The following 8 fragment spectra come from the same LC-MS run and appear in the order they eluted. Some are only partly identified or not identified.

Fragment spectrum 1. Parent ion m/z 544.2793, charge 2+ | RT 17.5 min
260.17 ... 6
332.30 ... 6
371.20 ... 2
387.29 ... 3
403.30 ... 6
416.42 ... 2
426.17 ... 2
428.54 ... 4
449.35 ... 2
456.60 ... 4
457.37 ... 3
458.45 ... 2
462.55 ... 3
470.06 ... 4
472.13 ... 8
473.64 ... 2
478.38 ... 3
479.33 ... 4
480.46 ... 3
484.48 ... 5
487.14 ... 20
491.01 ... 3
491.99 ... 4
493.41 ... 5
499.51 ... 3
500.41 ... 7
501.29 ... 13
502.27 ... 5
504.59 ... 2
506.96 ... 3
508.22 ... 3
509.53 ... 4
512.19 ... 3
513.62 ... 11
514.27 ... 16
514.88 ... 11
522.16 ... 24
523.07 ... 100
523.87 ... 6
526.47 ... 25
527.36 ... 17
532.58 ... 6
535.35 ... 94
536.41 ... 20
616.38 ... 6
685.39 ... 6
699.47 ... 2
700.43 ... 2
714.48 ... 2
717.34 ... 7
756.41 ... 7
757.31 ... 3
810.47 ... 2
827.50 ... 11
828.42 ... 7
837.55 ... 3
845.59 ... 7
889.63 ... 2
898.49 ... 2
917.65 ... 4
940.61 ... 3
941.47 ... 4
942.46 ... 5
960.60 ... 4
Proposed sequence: [+43.0058]-AQQTNVAGQK (0.90)
Bond coverage: 7 of 9
Explained peaks:
mz,ion
332.30,y3
371.20,b3
403.30,y4
472.13,b4
487.14,y9^2
535.35,precursor-H2O^2
616.38,y6
685.39,b6
699.47,y7-H2O
717.34,y7
756.41,b7
757.31,b7 isotope
827.50,y8-H2O
845.59,y8
941.47,b9

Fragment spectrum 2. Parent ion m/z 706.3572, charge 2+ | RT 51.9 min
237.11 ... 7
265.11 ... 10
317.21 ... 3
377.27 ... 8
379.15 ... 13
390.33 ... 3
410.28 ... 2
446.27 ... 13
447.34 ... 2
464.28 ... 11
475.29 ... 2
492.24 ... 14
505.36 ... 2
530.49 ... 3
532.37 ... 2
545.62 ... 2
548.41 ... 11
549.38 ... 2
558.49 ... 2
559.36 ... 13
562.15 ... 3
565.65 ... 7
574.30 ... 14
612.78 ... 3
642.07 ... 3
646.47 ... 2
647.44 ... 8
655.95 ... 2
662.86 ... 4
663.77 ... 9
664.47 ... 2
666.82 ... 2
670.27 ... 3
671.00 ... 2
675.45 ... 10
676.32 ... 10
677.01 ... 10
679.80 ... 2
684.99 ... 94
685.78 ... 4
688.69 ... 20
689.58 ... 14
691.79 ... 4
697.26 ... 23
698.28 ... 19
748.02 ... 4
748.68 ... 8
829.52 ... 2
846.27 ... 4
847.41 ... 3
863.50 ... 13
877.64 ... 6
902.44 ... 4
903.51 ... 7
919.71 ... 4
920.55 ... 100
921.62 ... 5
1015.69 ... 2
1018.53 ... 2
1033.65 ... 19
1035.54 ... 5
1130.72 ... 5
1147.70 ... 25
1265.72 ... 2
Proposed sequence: TYNIGDTVK[+43.0058]TEK (0.90)
Bond coverage: 10 of 11
Explained peaks:
mz,ion
237.11,a2
265.11,b2
377.27,y3
379.15,b3
464.28,a4
475.29,b4-NH3
492.24,b4
532.37,b5-NH3
548.41,y4
549.38,b5
574.30,y10^2
646.47,b6-H2O
647.44,y5
655.95,y11^2
664.47,b6
697.26,precursor-H2O^2
748.68,y6
863.50,y7
902.44,y8-H2O
903.51,y8-NH3
920.55,y8
921.62,y8 isotope
1015.69,y9-H2O
1018.53,b9-NH3
1033.65,y9
1035.54,b9
1130.72,y10-NH3
1147.70,y10
1265.72,b11

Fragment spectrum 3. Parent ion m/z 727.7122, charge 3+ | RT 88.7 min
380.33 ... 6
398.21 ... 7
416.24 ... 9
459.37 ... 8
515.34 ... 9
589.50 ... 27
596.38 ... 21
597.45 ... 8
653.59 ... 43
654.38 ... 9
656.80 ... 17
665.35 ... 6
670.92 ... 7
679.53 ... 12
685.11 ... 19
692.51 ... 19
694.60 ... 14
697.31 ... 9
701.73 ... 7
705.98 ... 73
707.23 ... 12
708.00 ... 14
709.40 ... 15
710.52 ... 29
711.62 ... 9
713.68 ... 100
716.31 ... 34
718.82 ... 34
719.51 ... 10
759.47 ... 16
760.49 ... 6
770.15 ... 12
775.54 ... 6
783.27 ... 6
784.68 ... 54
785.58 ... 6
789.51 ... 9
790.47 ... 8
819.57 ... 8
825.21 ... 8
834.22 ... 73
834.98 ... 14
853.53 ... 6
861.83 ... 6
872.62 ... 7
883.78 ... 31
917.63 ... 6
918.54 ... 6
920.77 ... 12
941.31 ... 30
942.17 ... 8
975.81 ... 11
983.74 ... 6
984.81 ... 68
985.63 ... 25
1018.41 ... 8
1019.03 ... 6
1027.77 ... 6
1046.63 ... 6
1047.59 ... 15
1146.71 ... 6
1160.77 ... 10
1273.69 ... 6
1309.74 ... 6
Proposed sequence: [+43.0058]-GISDVVFDRGGYLYHGRVK (0.65)
Explained peaks:
mz,ion
380.33,y6^2
398.21,b4-H2O
416.24,b4
459.37,y4
515.34,b5
589.50,y15^3
596.38,y5
597.45,y5 isotope
653.59,y11^2
656.80,y17^3
694.60,y18^3
759.47,y6
760.49,y6 isotope
775.54,y13-H2O^2
784.68,y13^2
834.22,y14^2
861.83,b15^2
872.62,y7
883.78,y15^2
941.31,y16^2
984.81,y17^2
1146.71,b11
1309.74,b12

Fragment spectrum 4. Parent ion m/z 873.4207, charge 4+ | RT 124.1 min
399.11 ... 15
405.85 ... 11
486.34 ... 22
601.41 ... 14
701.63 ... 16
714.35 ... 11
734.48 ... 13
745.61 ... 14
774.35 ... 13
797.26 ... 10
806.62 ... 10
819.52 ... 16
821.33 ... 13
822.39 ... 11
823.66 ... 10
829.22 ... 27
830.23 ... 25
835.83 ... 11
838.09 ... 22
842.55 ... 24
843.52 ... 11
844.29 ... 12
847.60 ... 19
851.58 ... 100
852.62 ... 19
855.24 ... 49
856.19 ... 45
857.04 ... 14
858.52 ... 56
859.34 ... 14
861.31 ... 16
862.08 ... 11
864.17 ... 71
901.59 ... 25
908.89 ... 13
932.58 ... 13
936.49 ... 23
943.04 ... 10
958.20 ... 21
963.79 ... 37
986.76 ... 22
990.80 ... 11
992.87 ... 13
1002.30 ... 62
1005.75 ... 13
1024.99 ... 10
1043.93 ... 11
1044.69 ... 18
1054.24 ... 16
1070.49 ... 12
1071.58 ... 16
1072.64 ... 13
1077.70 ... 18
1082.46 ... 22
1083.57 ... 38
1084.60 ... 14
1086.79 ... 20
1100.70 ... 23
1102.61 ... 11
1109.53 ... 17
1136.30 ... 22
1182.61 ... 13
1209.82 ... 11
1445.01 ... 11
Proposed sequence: RGSDEQHFAPN[+0.9840]YSALQGLDLAFNDQIDPEIK as its M+1 isotope (0.35) or RGSDEQHFAPNYSALQGLDLAFN[+0.9840]DQIDPEIK as its M+1 isotope (0.20) or RGSDEQHFAPNYSALQGLDLAFNDQ[+0.9840]IDPEIK as its M+1 isotope (0.20) or RGSDEQ[+0.9840]HFAPNYSALQGLDLAFNDQIDPEIK as its M+1 isotope (0.10)
Explained peaks for the first candidate:
mz,ion
399.11,b4-NH3
405.85,b7^2
486.34,y4
601.41,y5
714.35,y6
838.09,b15^2
842.55,y7
843.52,y7 isotope
844.29,y15^2
908.89,y16^2
963.79,b26^3
1002.30,b27^3
1044.69,b19^2
1071.58,y9
1072.64,y9 isotope
1077.70,b29^3

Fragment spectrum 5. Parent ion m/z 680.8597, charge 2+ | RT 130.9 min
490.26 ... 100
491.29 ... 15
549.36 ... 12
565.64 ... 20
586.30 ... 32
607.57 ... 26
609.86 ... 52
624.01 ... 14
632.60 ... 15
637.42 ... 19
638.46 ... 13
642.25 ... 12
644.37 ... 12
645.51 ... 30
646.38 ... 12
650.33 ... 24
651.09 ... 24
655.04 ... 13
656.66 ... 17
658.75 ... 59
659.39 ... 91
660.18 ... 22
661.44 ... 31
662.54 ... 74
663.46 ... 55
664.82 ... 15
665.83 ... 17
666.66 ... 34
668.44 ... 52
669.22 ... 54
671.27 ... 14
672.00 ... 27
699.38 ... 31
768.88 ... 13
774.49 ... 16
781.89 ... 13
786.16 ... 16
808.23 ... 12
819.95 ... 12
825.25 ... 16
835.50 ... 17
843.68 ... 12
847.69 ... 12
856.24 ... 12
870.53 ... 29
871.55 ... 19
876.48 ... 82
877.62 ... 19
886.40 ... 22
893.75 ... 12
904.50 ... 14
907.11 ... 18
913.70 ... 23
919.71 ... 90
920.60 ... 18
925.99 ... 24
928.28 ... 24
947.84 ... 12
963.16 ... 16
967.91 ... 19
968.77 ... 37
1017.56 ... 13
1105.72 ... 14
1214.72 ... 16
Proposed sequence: [+43.0058]-VLNDPETFLAAK (0.35)
Explained peaks:
mz,ion
549.36,y5
609.86,y11^2
650.33,y6
672.00,precursor-H2O^2
876.48,y8
877.62,y8 isotope
1105.72,y10
1214.72,b11

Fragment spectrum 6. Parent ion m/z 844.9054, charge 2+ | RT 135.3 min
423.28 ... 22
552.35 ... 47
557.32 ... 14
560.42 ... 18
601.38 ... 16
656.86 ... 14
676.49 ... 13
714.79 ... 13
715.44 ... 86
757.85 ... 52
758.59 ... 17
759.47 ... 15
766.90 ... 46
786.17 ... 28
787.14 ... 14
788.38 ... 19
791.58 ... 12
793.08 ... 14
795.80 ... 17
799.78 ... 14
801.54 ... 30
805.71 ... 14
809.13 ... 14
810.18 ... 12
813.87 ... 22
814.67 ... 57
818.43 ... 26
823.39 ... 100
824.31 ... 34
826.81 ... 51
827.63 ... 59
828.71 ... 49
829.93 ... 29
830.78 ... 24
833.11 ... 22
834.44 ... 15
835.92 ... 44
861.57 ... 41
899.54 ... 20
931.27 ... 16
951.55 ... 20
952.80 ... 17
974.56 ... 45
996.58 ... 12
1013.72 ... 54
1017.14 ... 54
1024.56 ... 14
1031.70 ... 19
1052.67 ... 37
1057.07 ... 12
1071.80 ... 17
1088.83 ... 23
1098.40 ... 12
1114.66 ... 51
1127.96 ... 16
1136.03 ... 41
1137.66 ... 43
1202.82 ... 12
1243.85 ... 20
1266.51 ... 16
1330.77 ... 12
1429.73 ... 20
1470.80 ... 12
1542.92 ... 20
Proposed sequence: [+43.0058]-LSDSETNALYEYLK (0.85)
Bond coverage: 12 of 13
Explained peaks:
mz,ion
423.28,y3
552.35,y4
557.32,b5-H2O
676.49,b6
715.44,y5
766.90,y13^2
835.92,precursor-H2O^2
861.57,b8
899.54,y7
974.56,b9
996.58,y8-NH3
1013.72,y8
1114.66,y9
1137.66,b10
1243.85,y10
1266.51,b11
1330.77,y11
1429.73,b12
1542.92,b13

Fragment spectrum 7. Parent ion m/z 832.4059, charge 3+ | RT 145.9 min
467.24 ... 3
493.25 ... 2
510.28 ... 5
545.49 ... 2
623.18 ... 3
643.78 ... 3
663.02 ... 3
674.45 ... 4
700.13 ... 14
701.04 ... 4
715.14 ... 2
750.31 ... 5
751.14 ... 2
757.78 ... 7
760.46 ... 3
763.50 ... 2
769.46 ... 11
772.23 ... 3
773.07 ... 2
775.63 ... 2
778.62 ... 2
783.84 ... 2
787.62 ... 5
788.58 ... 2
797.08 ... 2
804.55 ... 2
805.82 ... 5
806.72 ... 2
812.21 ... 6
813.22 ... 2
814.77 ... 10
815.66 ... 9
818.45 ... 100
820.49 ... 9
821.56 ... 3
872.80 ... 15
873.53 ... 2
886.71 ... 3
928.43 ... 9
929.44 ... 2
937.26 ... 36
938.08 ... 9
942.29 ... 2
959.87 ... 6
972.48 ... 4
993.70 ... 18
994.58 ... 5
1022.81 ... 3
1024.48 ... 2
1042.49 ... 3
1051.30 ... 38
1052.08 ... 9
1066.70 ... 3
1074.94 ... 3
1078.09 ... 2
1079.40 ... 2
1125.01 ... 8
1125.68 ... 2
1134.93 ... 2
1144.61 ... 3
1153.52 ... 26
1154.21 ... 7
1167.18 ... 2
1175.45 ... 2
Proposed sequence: [+43.0058]-FGFDIEDDDIRNEVLEELRK (0.85)
Bond coverage: 10 of 19
Explained peaks:
mz,ion
510.28,b4
623.18,b5
674.45,y5
700.13,y11^2
769.46,y6-H2O or y19^3
787.62,y6
788.58,y6 isotope
814.77,y13^2
872.80,y14^2
928.43,y15-NH3^2 or y15-H2O^2
937.26,y15^2
993.70,y16^2
1051.30,y17^2
1125.01,y18^2
1153.52,y19^2

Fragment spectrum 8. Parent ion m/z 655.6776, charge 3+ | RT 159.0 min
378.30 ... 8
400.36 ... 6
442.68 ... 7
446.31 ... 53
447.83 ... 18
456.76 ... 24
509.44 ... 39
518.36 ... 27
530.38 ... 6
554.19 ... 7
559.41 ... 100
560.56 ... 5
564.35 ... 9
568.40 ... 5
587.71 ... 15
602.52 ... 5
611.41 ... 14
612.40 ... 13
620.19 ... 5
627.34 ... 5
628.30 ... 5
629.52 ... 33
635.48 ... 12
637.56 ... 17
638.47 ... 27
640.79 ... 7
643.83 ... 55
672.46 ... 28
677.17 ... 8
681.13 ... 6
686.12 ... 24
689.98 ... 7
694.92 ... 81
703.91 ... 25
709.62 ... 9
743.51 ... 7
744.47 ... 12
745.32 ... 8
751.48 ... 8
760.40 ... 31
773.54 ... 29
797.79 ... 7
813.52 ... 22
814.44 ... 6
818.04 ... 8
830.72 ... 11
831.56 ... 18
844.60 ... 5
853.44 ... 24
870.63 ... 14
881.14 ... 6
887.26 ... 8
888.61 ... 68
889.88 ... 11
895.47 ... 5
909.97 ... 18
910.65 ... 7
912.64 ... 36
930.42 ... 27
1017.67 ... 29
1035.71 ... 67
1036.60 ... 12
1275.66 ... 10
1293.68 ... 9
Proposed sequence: DATK[+43.0058]AVDSVFDTILDALK (0.70) or [+43.0058]-DATKAVDSVFDTILDALK (0.10)
The doubt is over which residue is modified.
Explained peaks for the first candidate:
mz,ion
446.31,y4
456.76,b9-H2O^2
509.44,y9-H2O^2
518.36,y9^2
530.38,b5
559.41,y5
560.56,y5 isotope
602.52,y11-H2O^2
611.41,y11^2 or b6-H2O
629.52,b6
638.47,b12-H2O^2
672.46,y6
694.92,b13-H2O^2
703.91,b13^2
709.62,y13-H2O^2
744.47,b7
751.48,b14-H2O^2
760.40,b14^2
773.54,y7
813.52,b8-H2O
818.04,b15^2
830.72,y15-H2O^2
831.56,b8
844.60,b16-H2O^2
853.44,b16^2
870.63,y8-H2O
881.14,y16-H2O^2
888.61,y8
889.88,y16^2
909.97,b17^2
930.42,b9
1017.67,y9-H2O
1035.71,y9
1036.60,y9 isotope
1275.66,b12-H2O
1293.68,b12

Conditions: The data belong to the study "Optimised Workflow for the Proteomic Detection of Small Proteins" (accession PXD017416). Sample origin: Bacillus subtilis subsp. subtilis str. 168. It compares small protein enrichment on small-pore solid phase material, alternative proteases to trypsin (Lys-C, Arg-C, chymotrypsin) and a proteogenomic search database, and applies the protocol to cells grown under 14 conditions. The sample: strain: 168 trp+; material: cells; extract: Lys-C digest; method: LTQ Orbitrap Elite, CID. Peptides were generated by digestion with trypsin. Fragmentation mode: CID. Fragments were measured at unit resolution, so match them within 0.5 m/z.